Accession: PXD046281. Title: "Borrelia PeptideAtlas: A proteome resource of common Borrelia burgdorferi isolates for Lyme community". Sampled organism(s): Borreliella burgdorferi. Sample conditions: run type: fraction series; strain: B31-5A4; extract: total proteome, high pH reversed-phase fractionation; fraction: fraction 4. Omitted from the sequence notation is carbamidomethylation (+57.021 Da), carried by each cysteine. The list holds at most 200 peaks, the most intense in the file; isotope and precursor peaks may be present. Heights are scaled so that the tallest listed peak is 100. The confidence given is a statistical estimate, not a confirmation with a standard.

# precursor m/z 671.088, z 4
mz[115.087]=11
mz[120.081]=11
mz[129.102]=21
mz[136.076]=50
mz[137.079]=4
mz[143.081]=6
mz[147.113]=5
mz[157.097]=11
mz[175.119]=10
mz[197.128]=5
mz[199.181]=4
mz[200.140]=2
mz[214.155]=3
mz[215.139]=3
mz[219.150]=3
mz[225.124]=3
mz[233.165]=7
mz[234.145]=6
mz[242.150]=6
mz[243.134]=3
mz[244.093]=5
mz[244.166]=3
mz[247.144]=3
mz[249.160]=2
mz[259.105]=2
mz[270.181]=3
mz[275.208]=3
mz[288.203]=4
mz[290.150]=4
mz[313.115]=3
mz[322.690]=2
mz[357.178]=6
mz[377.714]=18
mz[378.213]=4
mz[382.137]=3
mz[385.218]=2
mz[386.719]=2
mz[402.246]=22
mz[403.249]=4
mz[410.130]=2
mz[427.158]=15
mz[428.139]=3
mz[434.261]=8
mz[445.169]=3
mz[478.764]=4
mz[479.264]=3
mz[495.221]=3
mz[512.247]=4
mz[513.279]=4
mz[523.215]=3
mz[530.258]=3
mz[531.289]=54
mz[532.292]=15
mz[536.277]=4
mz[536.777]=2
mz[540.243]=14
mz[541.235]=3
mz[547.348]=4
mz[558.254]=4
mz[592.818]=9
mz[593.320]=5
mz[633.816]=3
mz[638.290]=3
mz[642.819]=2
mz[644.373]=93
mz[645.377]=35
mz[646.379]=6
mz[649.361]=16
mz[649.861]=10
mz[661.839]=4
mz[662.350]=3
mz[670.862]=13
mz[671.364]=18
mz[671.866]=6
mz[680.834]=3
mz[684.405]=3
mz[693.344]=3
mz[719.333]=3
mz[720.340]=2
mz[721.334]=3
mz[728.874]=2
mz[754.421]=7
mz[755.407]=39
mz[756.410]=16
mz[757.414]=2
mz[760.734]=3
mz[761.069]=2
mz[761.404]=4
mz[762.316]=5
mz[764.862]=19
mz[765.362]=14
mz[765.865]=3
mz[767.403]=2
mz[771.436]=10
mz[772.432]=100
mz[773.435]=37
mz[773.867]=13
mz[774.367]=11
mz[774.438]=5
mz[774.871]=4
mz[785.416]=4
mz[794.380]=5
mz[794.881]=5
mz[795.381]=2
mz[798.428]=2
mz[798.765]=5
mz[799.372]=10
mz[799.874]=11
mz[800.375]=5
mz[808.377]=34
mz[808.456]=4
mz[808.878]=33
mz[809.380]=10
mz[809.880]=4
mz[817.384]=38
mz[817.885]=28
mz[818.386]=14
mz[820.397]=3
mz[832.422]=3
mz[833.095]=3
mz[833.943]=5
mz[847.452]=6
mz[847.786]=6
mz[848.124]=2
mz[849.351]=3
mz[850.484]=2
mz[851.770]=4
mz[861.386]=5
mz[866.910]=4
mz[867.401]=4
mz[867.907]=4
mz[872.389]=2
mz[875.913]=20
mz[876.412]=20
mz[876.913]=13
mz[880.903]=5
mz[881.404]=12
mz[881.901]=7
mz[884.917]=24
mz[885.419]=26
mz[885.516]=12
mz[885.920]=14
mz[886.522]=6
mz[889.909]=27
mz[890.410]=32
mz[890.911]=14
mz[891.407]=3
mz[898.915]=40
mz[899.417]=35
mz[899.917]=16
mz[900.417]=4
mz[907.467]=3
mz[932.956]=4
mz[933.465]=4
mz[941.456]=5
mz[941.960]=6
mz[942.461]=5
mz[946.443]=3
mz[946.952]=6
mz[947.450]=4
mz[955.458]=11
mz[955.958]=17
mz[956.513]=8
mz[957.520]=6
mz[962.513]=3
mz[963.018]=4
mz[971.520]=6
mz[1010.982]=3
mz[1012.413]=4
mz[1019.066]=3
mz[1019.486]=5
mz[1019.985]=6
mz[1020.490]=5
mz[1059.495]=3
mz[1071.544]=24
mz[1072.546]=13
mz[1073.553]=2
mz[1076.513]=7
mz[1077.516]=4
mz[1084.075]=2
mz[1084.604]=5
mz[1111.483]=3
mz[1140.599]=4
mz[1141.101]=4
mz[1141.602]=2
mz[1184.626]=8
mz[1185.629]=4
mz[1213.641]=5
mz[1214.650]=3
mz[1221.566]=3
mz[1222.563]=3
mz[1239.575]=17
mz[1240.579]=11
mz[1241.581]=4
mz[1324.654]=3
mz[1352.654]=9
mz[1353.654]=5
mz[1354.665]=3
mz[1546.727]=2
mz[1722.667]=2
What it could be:
1) EGSGNIKVNNRDFN(deam)SYIQLENLR | 0.35
2) EGSGNIKVNN(deam)RDFNSYIQLENLR | 0.35
3) EGSGNIKVN(deam)NRDFNSYIQLENLR | 0.25
The site of the modification is ambiguous.
Fragment assignments under the best match: 772.43 is y6 | 644.37 is y5 | 531.29 is y4 | 136.08 is imm. Y | 898.92 is b16^2 | 755.41 is y6-NH3 | 817.38 is b15^2 | 773.44 is y6+i | 645.38 is y5+i | 899.42 is b16^2+i | 808.38 is b15-H2O^2 | 808.88 is b15-H2O^2+i | 890.41 is b16-H2O^2+i | 817.89 is b15^2+i | 889.91 is b16-H2O^2 | 402.25 is y3 | 764.86 is b14-H2O^2 | 377.71 is y6-H2O^2 | 955.96 is b17^2+i | 756.41 is y6-NH3+i | 899.92 is b16^2+2i | 427.16 is b5-H2O | 532.29 is y4+i | 890.91 is b16-H2O^2+2i | 765.36 is b14-H2O^2+i | 818.39 is b15^2+2i | 540.24 is b6-H2O | 773.87 is b14^2 | 885.52 is y7 | 774.37 is b14^2+i | 955.46 is b17^2 | 120.08 is imm. F | 809.38 is b15-H2O^2+2i | 175.12 is y1 | 434.26 is y7-H2O^2 | 754.42 is y6-H2O | 946.95 is b17-NH3^2 | 886.52 is y7+i | 242.15 is int IQ | 1019.99 is b18^2+i | 357.18 is int LEN | 646.38 is y5+2i | 244.09 is int EN | 1019.49 is b18^2 | 1020.49 is b18^2+2i | 774.44 is y6+2i | 947.45 is b17-NH3^2+i | 378.21 is y6-H2O^2+i | 513.28 is y4-H2O | 900.42 is b16^2+3i | 558.25 is b6 | 809.88 is b15-H2O^2+3i | 774.87 is b14^2+2i | 288.20 is y2 | 403.25 is y3+i | 137.08 is imm. Y+i | 785.42 is b8 | 765.87 is b14-H2O^2+2i | 243.13 is int LE | 1010.98 is b18-NH3^2 | 215.14 is int LE-CO | 445.17 is b5 | 832.42 is y21^3 | 428.14 is b5-NH3 | 891.41 is b16-H2O^2+3i | 946.44 is b17-H2O^2 | 225.12 is int LE-H2O | 633.82 is b12-H2O^2 | 530.26 is a6 | 214.16 is int IQ-CO | 313.12 is b4-H2O | 642.82 is b12^2 | 757.41 is a8 | 386.72 is y6^2 | 259.11 is int SGN | 1546.73 is b14 | 767.40 is b8-H2O | 385.22 is y3-NH3 | 322.69 is y5^2